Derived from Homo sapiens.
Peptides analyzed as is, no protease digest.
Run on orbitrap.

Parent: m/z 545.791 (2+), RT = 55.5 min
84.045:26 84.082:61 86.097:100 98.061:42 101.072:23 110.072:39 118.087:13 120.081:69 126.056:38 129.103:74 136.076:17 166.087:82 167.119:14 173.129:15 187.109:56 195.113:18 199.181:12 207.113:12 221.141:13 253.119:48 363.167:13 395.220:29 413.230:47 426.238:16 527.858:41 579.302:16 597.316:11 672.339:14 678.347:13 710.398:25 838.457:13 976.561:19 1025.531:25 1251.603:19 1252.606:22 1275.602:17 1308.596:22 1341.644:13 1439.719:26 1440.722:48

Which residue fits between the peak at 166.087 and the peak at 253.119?
Between the peaks lies a gap of 87.032, matching serine (S), for which the residue mass is 87.032.

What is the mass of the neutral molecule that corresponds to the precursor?
Applying (m/z − 1.00728) × 2 yields 1089.567 Da.

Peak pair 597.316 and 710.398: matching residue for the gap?
A residue mass of 113.084, that of leucine or isoleucine (L/I), matches the observed gap of 113.082.

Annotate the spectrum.
166.087 = y1 +F | 253.119 = y2 +S | 678.347 = y6 | 413.230 = b3 +KFH | 597.316 = b5 +PS | 710.398 = b6 +I | 838.457 = b7 +Q | 363.167 = y3-H2O | 395.220 = b3-H2O | 579.302 = b5-H2O | 426.238 = int PSIQ | 84.045 = imm. Q-NH3 | 84.082 = imm. K-NH3 | 86.097 = imm. L/I | 101.072 = imm. Q | 110.072 = imm. H | 120.081 = imm. F

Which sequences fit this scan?
KFHPSIQSF
Confidence: confident

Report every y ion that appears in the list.
y1, y2 and y6.

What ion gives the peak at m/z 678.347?
At m/z 678.347: y6, corresponding to the last 6 residues (PSIQSF), charge 1+.

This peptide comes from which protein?
Mitochondrial ubiquitin ligase activator of NFKB 1 (MUL1, Q969V5), residues 158 to 166.

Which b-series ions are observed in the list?
b3, b5, b6 and b7.